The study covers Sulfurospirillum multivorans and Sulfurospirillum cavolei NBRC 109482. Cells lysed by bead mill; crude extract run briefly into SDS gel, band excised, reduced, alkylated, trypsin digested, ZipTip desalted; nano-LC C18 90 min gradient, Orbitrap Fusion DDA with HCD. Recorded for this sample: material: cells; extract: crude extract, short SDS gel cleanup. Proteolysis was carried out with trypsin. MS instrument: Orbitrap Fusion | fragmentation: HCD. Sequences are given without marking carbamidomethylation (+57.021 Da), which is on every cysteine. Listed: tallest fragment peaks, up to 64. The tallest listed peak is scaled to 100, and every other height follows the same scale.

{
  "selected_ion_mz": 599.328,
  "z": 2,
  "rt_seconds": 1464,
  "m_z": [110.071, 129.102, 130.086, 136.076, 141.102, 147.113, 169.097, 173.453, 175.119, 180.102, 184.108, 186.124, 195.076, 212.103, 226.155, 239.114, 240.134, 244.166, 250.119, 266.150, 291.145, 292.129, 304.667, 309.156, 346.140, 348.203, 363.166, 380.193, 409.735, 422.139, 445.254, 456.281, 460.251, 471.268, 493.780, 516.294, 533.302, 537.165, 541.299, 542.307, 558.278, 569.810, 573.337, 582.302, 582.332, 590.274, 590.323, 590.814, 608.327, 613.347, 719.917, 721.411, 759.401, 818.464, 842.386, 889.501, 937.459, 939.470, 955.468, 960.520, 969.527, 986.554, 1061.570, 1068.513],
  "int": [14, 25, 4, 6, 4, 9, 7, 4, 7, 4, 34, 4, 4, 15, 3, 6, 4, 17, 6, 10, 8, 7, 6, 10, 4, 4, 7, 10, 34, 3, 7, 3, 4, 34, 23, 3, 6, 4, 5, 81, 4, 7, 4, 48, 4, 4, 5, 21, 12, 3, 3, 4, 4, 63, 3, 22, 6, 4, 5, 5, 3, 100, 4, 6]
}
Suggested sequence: NPPAPLHPGAAR
Estimated probability: 99%
Chemical formula: C53H84N18O14; Calculated mass: 1196.6414 Da; Matched intensity: 70%; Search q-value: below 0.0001; Taxon: Sulfurospirillum multivorans; Order taken from the database: P8-A11
Ions assigned:
m/z 175.119: y1 +R
m/z 471.268: y5
m/z 608.327: y6 +H
m/z 304.667: y6++
m/z 721.411: y7 +L
m/z 818.464: y8 +P
m/z 409.735: y8++
m/z 889.501: y9 +A
m/z 445.254: y9++
m/z 986.554: y10 +P
m/z 493.780: y10++
m/z 542.307: y11++ +P
m/z 212.103: b2 +NP
m/z 309.156: b3 +P
m/z 380.193: b4 +A
m/z 969.527: y10-NH3
m/z 195.076: b2-NH3
m/z 291.145: b3-H2O
m/z 292.129: b3-NH3
m/z 363.166: b4-NH3
m/z 184.108: a2
m/z 590.814: precursor-NH3++
m/z 141.102: int(PA-CO)
m/z 169.097: int(PA)
m/z 266.150: int(PPA)
m/z 348.203: int(PLH)
m/z 516.294: int(PAPLH)
m/z 613.347: int(PPAPLH)
m/z 110.071: imm. H